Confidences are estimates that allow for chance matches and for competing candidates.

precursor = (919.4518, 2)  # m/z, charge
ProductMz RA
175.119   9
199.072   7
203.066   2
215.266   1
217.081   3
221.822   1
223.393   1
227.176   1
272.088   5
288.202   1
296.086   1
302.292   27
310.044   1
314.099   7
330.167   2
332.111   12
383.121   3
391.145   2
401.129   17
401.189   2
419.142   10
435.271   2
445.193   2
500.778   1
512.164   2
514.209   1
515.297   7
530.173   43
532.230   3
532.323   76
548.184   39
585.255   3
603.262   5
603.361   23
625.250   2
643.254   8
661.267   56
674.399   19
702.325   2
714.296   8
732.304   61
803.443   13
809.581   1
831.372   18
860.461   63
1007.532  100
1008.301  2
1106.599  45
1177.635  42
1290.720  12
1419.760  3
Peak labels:
175.119  y1 +R
288.202  y2 +L
435.271  y3 +F
532.323  y4 +P
603.361  y5 +A
674.399  y6 +A
803.443  y7 +E
860.461  y8 +G
1007.532  y9 +F
1106.599  y10 +V
1177.635  y11 +A
1290.720  y12 +L
1419.760  y13 +E
217.081  b2 +(ac)-SS
332.111  b3 +D
419.142  b4 +S
548.184  b5 +E
661.267  b6 +L
732.304  b7 +A
831.372  b8 +V
515.297  y4-NH3
199.072  b2-H2O
314.099  b3-H2O
401.129  b4-H2O
530.173  b5-H2O
643.254  b6-H2O
714.296  b7-H2O
391.145  a4
203.066  internal SD
330.167  internal SEL
445.193  internal DSEL
Best match: (ac)-SSDSELAVFGEAAPFLR
Confidence: secure
Theoretical neutral mass: 1836.8894 Da
Mass error: -0.2 ppm
Share of listed intensity explained: 91%
Bonds covered: 15 of 16
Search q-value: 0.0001
Protein: Myosin-2 (MYH2, Q9UKX2)
Observed mass: 1836.889 Da

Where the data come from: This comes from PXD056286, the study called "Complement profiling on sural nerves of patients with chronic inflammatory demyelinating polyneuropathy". The material is from Homo sapiens. Recorded for this sample: material: sural nerve. Enzymatic digestion was performed using trypsin. Measured on Q Exactive HF (HCD).